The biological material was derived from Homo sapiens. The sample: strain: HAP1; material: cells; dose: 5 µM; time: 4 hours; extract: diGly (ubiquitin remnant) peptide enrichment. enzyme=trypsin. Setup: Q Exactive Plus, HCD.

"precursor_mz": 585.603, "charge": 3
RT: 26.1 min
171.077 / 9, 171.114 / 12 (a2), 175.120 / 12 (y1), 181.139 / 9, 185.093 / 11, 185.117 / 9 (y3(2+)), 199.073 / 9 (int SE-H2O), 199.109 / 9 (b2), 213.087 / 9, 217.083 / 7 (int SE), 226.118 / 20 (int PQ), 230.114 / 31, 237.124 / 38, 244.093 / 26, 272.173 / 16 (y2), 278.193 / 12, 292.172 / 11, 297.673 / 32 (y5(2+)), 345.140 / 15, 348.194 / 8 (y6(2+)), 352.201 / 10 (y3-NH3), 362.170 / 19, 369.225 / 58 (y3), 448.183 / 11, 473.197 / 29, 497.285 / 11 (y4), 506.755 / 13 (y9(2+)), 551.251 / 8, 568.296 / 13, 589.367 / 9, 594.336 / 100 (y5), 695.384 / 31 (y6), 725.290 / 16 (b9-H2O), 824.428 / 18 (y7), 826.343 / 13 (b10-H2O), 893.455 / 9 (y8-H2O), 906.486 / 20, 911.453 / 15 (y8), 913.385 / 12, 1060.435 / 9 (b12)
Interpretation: TPGNGDGGSTSETPQPPR
Confidence: confident, 99%
Chemical formula: C70H111N23O30
Matched intensity: 60%
Backbone bonds with an ion: 10 of 17
Source protein: Mortality factor 4-like protein 1 (MORF4L1, Q9UBU8)
Measured neutral mass: 1753.787 Da
Residues whose order the peaks leave open: T1-P2, G3-S9